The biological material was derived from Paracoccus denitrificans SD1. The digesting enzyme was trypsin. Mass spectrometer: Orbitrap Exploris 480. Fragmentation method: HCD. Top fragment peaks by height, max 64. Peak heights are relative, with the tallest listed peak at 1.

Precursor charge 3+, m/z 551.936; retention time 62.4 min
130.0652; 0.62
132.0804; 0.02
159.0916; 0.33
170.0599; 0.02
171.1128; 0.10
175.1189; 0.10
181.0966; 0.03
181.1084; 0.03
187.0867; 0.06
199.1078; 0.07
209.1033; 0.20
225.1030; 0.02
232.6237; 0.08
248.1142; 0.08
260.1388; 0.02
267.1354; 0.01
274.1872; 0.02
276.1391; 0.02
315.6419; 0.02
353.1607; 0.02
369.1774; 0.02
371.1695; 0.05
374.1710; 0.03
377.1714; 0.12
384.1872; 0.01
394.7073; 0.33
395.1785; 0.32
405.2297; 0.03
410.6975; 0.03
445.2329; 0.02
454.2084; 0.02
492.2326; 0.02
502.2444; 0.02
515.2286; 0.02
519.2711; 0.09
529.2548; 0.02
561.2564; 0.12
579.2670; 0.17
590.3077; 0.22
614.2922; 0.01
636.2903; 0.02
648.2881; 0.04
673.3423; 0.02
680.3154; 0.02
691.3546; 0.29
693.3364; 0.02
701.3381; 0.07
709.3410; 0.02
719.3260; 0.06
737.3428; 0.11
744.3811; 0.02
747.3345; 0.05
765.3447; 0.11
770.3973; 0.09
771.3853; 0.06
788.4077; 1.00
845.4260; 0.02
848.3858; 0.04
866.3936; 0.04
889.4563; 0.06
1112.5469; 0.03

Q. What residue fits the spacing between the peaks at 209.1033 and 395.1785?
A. Difference 186.0752, in line with tryptophan (W) (residue mass 186.0793).

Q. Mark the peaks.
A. y1 +R at 175.12 | y2 +V at 274.19 | y3 +M at 405.23 | y4 +N at 519.27 | y4^2 at 260.14 | y5 +A at 590.31 | y6 +T at 691.35 | y7 +P at 788.41 | y7^2 at 394.71 | y8 +T at 889.46 | y8^2 at 445.23 | b2 +HA at 209.10 | b3 +W at 395.18 | b4 +P at 492.23 | b5 +S at 579.27 | b6 +W at 765.34 | b7 +T at 866.39 | y4-NH3 at 502.24 | y6-H2O at 673.34 | y7-H2O at 770.40 | y7-NH3 at 771.39 | b3-H2O at 377.17 | b5-H2O at 561.26 | b6-H2O at 747.33 | b6-H2O^2 at 374.17 | b7-H2O at 848.39 | a2 at 181.11 | int. TP-CO at 171.11 | int. TP-H2O at 181.10 | int. TP at 199.11 | int. WPS-H2O at 353.16 | int. WPS at 371.17 | int. PTAN at 384.19 | int. PTANM at 515.23 | int. PTANMV at 614.29 | Imm-W at 159.09

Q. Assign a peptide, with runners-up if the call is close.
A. HAWPSWTPTANMVR
Confidence: high

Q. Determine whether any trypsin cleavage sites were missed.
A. No missed cleavages.